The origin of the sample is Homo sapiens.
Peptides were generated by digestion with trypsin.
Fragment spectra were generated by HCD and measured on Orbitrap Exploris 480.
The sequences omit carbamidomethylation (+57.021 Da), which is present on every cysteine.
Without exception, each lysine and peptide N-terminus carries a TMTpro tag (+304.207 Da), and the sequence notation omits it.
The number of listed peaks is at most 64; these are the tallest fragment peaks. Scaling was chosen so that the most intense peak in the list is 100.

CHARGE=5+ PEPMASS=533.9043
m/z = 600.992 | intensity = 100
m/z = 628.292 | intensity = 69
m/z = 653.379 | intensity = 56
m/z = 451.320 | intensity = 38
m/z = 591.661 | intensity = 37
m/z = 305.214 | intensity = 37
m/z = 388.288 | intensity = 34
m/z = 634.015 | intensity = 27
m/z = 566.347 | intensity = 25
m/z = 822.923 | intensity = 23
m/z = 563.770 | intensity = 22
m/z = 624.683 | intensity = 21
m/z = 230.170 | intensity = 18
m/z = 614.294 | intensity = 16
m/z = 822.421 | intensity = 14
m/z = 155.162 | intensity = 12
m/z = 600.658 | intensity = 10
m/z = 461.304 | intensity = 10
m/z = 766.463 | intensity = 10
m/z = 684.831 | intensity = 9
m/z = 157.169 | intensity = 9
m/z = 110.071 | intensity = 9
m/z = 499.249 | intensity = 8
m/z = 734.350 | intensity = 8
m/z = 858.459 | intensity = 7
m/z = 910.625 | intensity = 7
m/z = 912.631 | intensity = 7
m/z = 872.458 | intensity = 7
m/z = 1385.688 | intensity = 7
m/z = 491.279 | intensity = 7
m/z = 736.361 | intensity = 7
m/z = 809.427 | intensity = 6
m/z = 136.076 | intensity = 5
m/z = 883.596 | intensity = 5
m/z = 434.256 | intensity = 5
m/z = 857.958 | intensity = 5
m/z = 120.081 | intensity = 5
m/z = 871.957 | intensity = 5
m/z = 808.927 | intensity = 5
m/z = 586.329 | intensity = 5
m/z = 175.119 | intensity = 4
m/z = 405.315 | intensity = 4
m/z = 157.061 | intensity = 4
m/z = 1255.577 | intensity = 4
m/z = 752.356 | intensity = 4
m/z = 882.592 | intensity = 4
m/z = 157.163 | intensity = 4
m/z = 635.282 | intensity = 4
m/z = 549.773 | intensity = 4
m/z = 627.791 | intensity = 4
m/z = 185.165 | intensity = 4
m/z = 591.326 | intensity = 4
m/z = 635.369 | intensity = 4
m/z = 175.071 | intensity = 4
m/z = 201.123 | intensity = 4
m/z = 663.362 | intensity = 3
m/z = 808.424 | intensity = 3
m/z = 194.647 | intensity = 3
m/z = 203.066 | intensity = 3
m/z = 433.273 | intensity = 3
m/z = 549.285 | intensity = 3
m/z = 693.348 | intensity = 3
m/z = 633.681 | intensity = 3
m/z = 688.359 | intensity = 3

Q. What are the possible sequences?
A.
#1 EDRYEEEIKVLSDK	confident, 99%

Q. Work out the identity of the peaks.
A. 451.320 = y1 +K, 566.347 = y2 +D, 653.379 = y3 +S, 766.463 = y4 +L, 433.273 = y5++ +V, 434.256 = b1 +E, 549.285 = b2 +D, 499.249 = b5++ +RYE, 563.770 = b6++ +E, 1255.577 = b7 +E, 628.292 = b7++, 684.831 = b8++ +I, 600.992 = b9+++ +K, 634.015 = b10+++ +V, 635.369 = y3-H2O, 688.359 = b3-NH3, 175.071 = int(SD-CO), 201.123 = int(LS), 203.066 = int(SD), 136.076 = imm. Y, 305.214 = whole tag

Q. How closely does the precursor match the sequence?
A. That is an error of +2.2 ppm, since the calculated m/z is 533.9031.

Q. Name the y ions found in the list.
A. y1, y2, y3, y4 and y5.

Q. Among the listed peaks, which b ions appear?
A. b1, b2, b5, b6, b7, b8, b9 and b10.

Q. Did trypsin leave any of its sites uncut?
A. Yes, 2; the enzyme did not cut after R3 and K9.